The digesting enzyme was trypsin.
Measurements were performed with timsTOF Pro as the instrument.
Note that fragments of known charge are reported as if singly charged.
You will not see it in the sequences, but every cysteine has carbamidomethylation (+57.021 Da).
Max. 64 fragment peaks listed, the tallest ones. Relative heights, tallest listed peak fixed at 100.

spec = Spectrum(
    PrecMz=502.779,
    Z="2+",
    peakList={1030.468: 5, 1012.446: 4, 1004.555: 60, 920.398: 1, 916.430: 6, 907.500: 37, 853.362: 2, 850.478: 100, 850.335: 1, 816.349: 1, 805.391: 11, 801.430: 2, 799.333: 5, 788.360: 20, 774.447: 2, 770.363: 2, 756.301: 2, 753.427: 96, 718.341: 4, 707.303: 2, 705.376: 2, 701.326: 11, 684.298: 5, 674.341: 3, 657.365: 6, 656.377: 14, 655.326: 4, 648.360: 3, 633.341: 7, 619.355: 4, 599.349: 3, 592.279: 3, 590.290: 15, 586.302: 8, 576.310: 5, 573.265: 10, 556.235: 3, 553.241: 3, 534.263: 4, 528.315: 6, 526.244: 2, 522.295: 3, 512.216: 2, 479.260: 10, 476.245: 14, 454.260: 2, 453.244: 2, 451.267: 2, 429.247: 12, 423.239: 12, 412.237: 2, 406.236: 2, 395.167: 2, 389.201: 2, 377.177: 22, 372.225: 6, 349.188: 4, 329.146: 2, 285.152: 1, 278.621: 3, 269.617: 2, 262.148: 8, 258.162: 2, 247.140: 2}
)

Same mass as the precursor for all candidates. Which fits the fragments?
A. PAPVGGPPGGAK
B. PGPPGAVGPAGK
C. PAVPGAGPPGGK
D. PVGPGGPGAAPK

Answer: B
The counts of b and y ions that match are 5 for A, 13 for B, 3 for C and 2 for D.

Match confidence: 0.99
Fragment matches:
349.188,b4
372.225,y4
429.247,y5
454.260,y11²⁺
479.260,internal PPGAVG
528.315,y6
576.310,b7
599.349,y7
633.341,b8
656.377,y8
753.427,y9
801.430,b10
850.478,y10
907.500,y11
1004.555,parent